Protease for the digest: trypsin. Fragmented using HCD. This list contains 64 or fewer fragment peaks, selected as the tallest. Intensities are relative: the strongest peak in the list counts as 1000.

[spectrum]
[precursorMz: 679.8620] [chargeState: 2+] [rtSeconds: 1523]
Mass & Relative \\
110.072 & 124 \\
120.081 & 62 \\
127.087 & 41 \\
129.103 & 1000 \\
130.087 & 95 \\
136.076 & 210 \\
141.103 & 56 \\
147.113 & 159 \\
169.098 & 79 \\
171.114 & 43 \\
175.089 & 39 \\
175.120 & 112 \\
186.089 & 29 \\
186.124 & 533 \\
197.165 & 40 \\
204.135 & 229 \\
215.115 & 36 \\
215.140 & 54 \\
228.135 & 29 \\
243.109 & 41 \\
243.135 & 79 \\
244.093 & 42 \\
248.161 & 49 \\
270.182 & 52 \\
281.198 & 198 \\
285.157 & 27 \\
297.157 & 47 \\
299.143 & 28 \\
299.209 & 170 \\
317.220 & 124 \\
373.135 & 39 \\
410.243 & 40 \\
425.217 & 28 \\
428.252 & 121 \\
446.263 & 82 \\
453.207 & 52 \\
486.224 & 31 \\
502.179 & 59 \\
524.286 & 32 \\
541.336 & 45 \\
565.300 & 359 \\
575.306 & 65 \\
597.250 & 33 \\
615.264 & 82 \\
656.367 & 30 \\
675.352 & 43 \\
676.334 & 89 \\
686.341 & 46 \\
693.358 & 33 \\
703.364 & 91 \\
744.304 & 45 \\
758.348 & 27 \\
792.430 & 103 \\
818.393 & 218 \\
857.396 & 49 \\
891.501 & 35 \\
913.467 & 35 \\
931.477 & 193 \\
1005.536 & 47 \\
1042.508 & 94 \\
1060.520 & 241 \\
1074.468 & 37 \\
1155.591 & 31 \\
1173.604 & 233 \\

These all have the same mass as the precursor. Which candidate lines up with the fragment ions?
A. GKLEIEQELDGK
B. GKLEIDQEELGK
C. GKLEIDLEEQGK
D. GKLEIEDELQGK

Pick B, GKLEIDQEELGK.

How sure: confident, 99%
Fragment assignments:
129.10	y1-H2O
130.09	y1-NH3
147.11	y1
169.10	b2-NH3
171.11	internal-LG
186.12	b2
204.14	y2
215.14	internal-LE-CO
243.14	internal-LE
244.09	internal-DQ
281.20	b3-H2O
299.21	b3
317.22	y3
373.14	internal-DQE
410.24	b4-H2O
428.25	b4
446.26	y4
486.22	internal-EIDQ
502.18	internal-DQEE
541.34	b5
575.31	y5
656.37	b6
686.34	y6-NH3
703.36	y6
818.39	y7
913.47	b8
931.48	y8
1042.51	b9
1060.52	y9
1155.59	b10
1173.60	y10